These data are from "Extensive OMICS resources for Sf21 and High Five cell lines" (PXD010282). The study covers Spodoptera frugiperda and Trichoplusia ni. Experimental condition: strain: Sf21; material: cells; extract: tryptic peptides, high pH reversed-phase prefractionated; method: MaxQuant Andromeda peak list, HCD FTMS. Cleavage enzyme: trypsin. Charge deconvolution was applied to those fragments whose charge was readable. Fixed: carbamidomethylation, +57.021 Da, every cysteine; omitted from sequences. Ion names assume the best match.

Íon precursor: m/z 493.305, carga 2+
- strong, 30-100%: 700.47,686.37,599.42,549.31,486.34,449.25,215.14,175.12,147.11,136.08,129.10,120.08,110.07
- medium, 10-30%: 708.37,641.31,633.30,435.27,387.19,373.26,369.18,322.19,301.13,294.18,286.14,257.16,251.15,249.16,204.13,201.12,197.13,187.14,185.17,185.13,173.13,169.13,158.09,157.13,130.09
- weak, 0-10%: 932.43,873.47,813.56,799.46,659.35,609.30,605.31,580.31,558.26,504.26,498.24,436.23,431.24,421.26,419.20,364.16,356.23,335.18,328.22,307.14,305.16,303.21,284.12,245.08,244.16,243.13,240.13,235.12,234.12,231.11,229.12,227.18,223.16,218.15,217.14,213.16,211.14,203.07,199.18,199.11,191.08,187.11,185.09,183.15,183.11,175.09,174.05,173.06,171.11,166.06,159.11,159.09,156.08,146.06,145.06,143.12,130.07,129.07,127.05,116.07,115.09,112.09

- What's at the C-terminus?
  R = arginine.

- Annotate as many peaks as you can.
  y1+ at 175.12, y3+ at 373.26, y4+ at 486.34, y5+ at 599.42, y6+ at 700.47, y7+ at 813.56, b2+ at 173.06, b3+ at 286.14, b4+ at 387.19, y1-NH3+ at 158.09, y2-NH3+ at 257.16, y3-NH3+ at 356.23, b4-H2O+ at 369.18, a2+ at 145.06, ITL internal at 328.22, R-NH3 immonium at 112.09

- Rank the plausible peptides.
  GDITLIVVR
Confidence: 0.99